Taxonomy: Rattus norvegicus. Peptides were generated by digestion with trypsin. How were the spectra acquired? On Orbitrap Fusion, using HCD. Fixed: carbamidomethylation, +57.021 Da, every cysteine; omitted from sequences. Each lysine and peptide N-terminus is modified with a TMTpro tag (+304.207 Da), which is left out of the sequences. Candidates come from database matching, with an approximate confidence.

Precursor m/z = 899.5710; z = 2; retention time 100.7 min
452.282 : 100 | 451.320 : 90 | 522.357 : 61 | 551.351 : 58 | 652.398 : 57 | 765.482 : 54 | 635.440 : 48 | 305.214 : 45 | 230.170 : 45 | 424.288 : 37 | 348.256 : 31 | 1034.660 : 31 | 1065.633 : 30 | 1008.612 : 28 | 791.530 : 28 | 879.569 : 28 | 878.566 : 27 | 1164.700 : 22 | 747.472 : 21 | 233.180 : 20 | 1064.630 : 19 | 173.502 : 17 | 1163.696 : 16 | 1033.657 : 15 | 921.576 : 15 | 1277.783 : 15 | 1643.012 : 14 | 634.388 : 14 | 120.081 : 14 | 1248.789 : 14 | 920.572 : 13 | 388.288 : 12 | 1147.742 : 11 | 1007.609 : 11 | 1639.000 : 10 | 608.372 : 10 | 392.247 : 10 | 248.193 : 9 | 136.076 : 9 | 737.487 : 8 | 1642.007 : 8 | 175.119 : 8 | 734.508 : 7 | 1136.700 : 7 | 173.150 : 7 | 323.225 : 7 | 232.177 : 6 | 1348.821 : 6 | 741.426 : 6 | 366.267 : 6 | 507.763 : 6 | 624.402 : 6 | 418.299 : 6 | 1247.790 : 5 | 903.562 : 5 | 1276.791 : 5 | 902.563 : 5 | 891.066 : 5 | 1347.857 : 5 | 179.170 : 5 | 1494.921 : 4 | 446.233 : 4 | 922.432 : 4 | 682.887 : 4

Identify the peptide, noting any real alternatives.
FVTILEGVLAK
How sure: 99%

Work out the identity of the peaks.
[(120.08, "F immonium"), (305.21, "tag ion"), (424.29, "a1+"), (451.32, "y1+"), (452.28, "b1+"), (522.36, "y2+"), (551.35, "b2+"), (624.40, "y9++"), (634.39, "b3-H2O+"), (635.44, "y3+"), (652.40, "b3+"), (734.51, "y4+"), (737.49, "a4+"), (747.47, "b4-H2O+"), (765.48, "b4+"), (791.53, "y5+"), (878.57, "b5+"), (879.57, "b5+ 13C"), (902.56, "y6-H2O+"), (903.56, "y6-H2O+ 13C"), (920.57, "y6+"), (921.58, "y6+ 13C"), (1007.61, "b6+"), (1033.66, "y7+"), (1064.63, "b7+"), (1163.70, "b8+"), (1164.70, "b8+ 13C"), (1247.79, "y9+"), (1248.79, "a9+"), (1276.79, "b9+")]

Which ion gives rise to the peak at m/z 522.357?
The ion y2+ accounts for m/z 522.357: the last 2 residues (AK), charge 1+.